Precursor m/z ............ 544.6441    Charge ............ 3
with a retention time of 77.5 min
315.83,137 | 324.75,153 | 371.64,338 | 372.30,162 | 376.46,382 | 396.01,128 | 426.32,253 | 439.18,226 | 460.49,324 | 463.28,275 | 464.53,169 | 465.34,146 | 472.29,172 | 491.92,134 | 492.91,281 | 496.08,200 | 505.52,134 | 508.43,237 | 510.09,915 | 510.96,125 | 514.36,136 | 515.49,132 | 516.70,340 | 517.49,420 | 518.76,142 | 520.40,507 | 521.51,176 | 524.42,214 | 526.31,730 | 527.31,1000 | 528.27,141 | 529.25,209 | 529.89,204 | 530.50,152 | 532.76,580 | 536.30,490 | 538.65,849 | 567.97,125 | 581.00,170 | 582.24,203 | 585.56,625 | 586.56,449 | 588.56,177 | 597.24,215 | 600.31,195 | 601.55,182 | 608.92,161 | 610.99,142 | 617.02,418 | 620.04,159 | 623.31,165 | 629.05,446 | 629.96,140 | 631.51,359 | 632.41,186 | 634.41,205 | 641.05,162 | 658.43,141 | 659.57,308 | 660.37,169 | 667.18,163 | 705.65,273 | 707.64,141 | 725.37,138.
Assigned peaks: b_13^2+ = 585.56, y_3 = 520.40, b_14^2+ = 629.05, y_1 = 376.46, y_11^2+ = 631.51, y_8^2+ = 516.70, y_7^2+ = 460.49, b_11^2+ = 492.91, y_2 = 463.28, b_6 = 529.25, b_7 = 600.31, y_3 M+1 = 521.51, b_5 = 472.29, y_10^2+ = 581.00, y_12^2+ = 667.18
Assignment: ISVATGALEAAQGSK(tmt), confident
Chemical formula: C67[13C]4H123N18[15N]O24; Theoretical neutral mass: 1630.9093 Da; Bonds covered: 10 of 14; Precursor neutral mass: 1630.910 Da

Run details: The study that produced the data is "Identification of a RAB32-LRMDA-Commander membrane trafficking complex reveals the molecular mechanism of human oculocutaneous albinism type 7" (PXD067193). Source species: Homo sapiens. Sample details: material: GFP-trap pulldown from cultured cells; treatment: GFP-trap pull-down; method: TMT 10plex, high-pH fractionated, SPS-MS3, Proteome Discoverer result file. Peptides were produced with trypsin as the protease. The peptide ions were fragmented by CID. Fragments were measured at unit resolution, so match them within 0.5 m/z.